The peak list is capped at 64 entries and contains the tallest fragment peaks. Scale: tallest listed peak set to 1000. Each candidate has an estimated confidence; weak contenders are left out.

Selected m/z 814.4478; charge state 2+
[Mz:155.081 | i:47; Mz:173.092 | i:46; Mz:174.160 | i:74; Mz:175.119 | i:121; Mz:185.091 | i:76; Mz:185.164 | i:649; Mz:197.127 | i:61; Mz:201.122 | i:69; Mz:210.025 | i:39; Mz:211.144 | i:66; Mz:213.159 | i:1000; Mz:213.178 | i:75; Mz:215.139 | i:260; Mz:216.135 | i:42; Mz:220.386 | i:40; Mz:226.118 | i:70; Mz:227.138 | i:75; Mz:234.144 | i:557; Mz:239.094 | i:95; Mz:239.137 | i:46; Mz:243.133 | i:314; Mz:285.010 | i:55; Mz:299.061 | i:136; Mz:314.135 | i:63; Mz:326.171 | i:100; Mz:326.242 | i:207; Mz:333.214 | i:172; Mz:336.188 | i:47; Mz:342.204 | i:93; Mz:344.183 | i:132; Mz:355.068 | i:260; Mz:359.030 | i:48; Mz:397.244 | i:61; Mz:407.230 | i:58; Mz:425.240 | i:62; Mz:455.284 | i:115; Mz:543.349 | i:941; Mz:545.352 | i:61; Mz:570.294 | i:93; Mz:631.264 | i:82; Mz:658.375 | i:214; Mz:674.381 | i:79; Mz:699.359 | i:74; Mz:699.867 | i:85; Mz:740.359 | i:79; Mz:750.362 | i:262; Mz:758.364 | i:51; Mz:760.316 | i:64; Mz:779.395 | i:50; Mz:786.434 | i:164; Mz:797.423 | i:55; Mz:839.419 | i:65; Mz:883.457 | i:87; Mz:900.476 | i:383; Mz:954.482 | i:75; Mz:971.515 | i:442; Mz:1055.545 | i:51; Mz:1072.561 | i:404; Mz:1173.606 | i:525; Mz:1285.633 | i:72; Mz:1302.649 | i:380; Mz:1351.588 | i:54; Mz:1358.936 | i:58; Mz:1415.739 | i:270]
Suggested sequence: LVIETTANQDPLVSK - 99%
PTMs: none; Bond coverage: 11 of 14
Annotated peaks: 213.159: b2, 543.349: y5, 185.164: a2, 234.144: y2, 1173.606: y11, 971.515: y9, 1072.561: y10, 900.476: y8, 1302.649: y12, 243.133: internal IE, 1415.739: y13, 215.139: internal IE-CO, 658.375: y6, 326.242: b3, 333.214: y3, 786.434: y7, 344.183: internal IET, 455.284: b4, 326.171: internal DPL, 342.204: internal VIE, 883.457: y8-NH3, 699.867: y13-H2O^2+ isotope, 954.482: y9-NH3, 699.359: y13-H2O^2+, 1285.633: y12-NH3, 211.144: internal PL, 425.240: internal DPLV, 397.244: internal PLVS, 155.081: internal TA-H2O, 173.092: internal TA, 216.135: y2-H2O

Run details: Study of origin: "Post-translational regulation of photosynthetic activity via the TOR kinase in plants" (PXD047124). Sample species: Nicotiana benthamiana. Recorded for this sample: material: leaf; treatment: biotin labelling; time: 2 h; extract: streptavidin enrichment of biotinylated proteins. Digestion: trypsin. The mass spectrometer used was Q Exactive, with HCD as the fragmentation method.